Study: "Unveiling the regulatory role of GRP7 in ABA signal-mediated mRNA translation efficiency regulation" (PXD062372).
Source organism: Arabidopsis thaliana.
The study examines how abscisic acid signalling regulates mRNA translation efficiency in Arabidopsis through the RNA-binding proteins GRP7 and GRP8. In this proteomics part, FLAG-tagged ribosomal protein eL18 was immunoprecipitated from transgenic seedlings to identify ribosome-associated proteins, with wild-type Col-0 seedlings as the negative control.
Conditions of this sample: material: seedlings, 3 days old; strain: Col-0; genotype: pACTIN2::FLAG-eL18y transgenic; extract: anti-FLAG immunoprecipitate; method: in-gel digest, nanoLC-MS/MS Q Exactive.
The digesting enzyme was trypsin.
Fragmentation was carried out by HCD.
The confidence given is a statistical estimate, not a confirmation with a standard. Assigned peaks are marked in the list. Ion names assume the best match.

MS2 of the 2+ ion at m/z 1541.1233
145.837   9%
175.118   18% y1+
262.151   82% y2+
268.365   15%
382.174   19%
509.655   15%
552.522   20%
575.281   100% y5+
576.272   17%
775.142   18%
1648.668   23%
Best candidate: MLEM[+15.9949]DDEYEGNVEATGEDFSVEPTDSR, probability 0.30; or M[+15.9949]LEMDDEYEGNVEATGEDFSVEPTDSR, probability 0.30
Observed mass: 3080.232 Da